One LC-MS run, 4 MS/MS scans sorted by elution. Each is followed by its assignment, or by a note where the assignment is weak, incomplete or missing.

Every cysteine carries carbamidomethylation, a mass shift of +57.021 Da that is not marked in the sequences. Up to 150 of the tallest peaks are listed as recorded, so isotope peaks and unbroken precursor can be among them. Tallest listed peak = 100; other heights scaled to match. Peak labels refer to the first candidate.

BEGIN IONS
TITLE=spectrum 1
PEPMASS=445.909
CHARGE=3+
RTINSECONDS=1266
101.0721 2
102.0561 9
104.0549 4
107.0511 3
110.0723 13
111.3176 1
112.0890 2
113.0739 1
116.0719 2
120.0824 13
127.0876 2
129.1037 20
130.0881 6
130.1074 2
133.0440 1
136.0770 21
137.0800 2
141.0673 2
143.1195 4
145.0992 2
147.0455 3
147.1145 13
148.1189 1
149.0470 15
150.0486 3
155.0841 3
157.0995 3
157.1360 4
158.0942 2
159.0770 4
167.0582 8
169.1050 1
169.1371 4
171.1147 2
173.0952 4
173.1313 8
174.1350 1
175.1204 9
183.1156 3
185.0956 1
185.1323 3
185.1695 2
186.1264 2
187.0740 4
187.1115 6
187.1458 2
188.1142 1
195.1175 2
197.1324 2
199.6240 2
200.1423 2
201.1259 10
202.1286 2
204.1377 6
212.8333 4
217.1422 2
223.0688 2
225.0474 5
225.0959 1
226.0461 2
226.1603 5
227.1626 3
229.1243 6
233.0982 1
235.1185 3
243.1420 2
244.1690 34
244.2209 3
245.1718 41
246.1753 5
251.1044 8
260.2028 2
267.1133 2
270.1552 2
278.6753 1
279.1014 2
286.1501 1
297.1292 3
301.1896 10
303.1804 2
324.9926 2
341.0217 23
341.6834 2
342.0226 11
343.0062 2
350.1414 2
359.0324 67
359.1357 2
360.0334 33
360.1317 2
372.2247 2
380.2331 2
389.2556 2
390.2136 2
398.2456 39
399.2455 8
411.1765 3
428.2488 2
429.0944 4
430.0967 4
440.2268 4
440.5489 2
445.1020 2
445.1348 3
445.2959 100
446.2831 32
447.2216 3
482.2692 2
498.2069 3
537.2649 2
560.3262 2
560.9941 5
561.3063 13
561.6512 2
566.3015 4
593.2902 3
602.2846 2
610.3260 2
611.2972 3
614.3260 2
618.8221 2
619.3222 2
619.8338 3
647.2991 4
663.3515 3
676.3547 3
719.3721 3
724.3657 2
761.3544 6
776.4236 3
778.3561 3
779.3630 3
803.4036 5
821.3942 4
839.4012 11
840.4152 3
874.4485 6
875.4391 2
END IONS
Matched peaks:
147.1145,y1+
204.1377,y2+
301.1896,y3+
398.2456,y4+
199.6240,y4++
482.2692,y9++
618.8221,y12++
157.0995,b2+
130.0881,y1-NH3+
186.1264,y2-H2O+
187.1115,y2-NH3+
380.2331,y4-H2O+
129.1037,a2+
440.2268,precursor-NH3+++
102.0561,Imm-E
110.0723,Imm-H
130.1074,a2+ 13C
148.1189,y1+ 13C
188.1142,y2-NH3+ 13C
399.2455,y4+ 13C
619.3222,y12++ 13C
Top candidate: VGSEHSLLDPPGK
Probability: 90%
Lower-ranked matches: n/a

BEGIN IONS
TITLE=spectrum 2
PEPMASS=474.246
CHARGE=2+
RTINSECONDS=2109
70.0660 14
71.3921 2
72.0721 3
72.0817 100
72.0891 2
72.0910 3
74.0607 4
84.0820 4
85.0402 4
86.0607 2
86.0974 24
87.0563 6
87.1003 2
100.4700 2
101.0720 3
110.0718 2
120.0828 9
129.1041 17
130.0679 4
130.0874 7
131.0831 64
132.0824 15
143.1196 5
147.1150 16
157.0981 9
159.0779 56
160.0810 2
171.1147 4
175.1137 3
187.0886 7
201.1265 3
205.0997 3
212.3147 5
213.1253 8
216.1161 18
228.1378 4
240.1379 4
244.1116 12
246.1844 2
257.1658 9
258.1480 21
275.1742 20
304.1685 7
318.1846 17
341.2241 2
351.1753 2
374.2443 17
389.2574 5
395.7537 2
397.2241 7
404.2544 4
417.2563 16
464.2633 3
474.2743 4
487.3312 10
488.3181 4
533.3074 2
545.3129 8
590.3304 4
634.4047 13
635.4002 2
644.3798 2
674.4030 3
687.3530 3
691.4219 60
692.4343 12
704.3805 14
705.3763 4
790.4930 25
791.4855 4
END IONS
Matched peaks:
147.1150,y1+
246.1844,y2+
404.2544,y4+
590.3304,y5+
704.3805,y6+
244.1116,b2+
129.1041,y1-H2O+
130.0874,y1-NH3+
687.3530,y6-NH3+
216.1161,a2+
240.1379,internal GTV-H2O
258.1480,internal GTV
72.0817,Imm-V
74.0607,Imm-T
84.0820,Imm-K-NH3
87.0563,Imm-N
Top candidate: GWNWGTVK
Probability: 85%
Lower-ranked matches: n/a

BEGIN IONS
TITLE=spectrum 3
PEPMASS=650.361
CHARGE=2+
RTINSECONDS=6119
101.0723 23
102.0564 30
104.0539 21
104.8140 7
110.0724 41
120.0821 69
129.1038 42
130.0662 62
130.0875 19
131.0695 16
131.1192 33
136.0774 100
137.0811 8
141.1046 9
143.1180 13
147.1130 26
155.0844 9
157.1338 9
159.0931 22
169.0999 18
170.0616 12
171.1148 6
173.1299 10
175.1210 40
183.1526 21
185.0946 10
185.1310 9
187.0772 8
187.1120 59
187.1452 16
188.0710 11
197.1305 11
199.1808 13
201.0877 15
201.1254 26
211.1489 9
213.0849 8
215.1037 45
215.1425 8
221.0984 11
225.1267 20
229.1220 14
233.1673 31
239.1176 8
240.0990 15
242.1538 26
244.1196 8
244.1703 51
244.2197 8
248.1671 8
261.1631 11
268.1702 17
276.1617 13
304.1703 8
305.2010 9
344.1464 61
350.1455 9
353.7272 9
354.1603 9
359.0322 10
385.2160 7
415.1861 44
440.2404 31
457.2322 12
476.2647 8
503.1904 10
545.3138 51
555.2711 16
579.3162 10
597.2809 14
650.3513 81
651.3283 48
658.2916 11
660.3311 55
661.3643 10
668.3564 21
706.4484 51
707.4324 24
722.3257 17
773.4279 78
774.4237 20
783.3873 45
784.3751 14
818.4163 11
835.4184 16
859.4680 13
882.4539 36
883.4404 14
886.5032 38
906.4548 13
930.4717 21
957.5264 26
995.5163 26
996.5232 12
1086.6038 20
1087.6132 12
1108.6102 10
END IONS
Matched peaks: -
Top candidate: unassigned

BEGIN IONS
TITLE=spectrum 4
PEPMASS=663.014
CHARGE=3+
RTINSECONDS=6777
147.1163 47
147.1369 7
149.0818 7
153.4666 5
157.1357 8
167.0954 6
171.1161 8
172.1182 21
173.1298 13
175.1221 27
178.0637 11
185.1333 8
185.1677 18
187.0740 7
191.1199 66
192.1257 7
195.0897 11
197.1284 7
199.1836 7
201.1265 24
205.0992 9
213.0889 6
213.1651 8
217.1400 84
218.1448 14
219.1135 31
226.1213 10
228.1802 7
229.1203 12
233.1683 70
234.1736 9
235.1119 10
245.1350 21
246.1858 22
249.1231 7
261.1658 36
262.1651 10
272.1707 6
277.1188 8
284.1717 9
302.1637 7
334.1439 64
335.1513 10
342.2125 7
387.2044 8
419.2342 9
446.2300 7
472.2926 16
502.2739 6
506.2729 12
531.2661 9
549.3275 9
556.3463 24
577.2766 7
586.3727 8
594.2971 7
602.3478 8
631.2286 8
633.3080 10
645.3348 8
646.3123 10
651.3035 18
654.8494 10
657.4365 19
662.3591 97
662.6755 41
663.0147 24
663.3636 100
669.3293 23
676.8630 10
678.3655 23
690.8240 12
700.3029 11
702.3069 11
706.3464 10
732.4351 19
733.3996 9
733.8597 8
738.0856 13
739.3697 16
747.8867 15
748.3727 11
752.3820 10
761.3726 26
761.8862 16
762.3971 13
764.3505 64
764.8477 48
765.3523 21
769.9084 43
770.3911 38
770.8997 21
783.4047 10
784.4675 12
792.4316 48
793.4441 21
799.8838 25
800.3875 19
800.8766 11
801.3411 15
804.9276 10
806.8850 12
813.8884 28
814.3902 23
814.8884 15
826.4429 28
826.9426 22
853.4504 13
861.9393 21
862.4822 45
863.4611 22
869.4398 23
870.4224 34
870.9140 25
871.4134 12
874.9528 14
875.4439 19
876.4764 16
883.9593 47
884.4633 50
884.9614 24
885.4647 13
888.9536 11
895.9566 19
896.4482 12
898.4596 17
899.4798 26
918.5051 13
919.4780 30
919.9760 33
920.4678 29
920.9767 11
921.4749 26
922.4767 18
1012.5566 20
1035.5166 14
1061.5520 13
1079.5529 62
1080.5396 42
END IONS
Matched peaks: -
Top candidate: not identified

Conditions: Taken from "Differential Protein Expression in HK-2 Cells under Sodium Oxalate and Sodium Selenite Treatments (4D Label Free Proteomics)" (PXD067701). Biological source: Homo sapiens. Protein digestion was performed with trypsin. Fragmentation: HCD; instrument: Q Exactive.